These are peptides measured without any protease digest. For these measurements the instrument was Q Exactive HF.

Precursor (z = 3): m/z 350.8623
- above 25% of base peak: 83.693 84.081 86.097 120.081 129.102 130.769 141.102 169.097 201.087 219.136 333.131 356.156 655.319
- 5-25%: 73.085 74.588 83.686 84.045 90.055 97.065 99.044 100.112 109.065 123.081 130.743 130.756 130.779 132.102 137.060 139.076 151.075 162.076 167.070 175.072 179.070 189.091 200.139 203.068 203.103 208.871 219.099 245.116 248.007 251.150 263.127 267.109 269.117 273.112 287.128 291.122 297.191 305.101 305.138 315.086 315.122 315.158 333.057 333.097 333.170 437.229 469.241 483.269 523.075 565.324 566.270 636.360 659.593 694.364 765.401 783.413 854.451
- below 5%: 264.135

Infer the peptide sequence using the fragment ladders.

Precursor m/z 350.8623 at 3+ works out to 1049.565 Da neutral mass.

y series, read from the C-terminus, starting from water plus a proton (19.018):
y1 90.055: +71.037 = A
y2 219.099: +129.044 = E
y3 356.156: +137.057 = H
y4 469.241: +113.085 = L/I
y5 655.319: +186.078 = W
y6 783.413: +128.094 = K
y7 854.451: +71.038 = A
The whole peptide (MH+) lies 196.12 above the last y ion, matching a gap that fits P + V (order open)

Sequence with mass gaps: (196.12 Da)AKWLHEA. Leu and Ile weigh the same, so both are written L.

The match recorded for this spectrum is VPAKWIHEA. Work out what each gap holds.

196.12: VP, 196.121 by calculation
Calculated mass 1049.566 Da; observed 1049.565 Da.

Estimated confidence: 99%
Annotation: y(1) at 90.055; y(2) at 219.099; y(3) at 356.156; y(4) at 469.241; y(5) at 655.319; y(6) at 783.413; y(7) at 854.451; y(2)-H2O at 201.087; y(6)-H2O at 765.401; PAK internal at 297.191; WIH internal at 437.229; PAKW internal at 483.269; KWIH internal at 565.324; WIHE internal at 566.270; immonium E-H2O at 84.045; immonium K-NH3 at 84.081; immonium L/I at 86.097